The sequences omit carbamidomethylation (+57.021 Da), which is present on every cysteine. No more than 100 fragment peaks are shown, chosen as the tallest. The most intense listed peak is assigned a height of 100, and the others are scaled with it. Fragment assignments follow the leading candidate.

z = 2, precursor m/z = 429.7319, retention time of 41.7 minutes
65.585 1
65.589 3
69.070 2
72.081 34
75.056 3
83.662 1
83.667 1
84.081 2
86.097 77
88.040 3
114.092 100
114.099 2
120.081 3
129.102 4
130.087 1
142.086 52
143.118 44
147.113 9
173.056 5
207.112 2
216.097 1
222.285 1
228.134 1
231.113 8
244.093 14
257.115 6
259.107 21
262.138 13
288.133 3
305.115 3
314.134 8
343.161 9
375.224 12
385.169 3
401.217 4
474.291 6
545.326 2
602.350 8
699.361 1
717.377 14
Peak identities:
147.113 → y1 +K
262.138 → y2 +D
375.224 → y3 +L
474.291 → y4 +V
545.326 → y5 +A
602.350 → y6 +G
717.377 → y7 +D
142.086 → b1 +[+42.0106]-V
257.115 → b2 +D
314.134 → b3 +G
385.169 → b4 +A
129.102 → y1-H2O
130.087 → y1-NH3
699.361 → y7-H2O
114.092 → a1
173.056 → internal-DG
228.134 → internal-GAV
244.093 → internal-DGA
343.161 → internal-DGAV
72.081 → immonium V
84.081 → immonium K-NH3
86.097 → immonium L/I
88.040 → immonium D
Peptide matches:
* [+42.0106]-VDGAVLDK: 0.99
Modifications: acetylation on the N-terminus
Theoretical neutral mass: 857.4494 Da
Matched intensity: 79%
Protein: arginine kinase (PSYICH_LOCUS4145, A0A9P0CNS8)
Position in protein: 2-9
Precursor neutral mass: 857.449 Da
Order taken from the database: none

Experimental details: Biological source: Psylliodes chrysocephalus. Whole bodies of four females pooled, urea/thiourea extraction, chloroform/methanol precipitation, trypsin digestion in RapiGest, C18 StageTip cleanup; nano-LC reversed phase on Q Exactive HF, data-dependent top-10 HCD, label-free quantification in MaxQuant. The sample: material: whole body, adult females (pool of 4). The enzyme used for digestion was trypsin. Precursor fragmentation: HCD.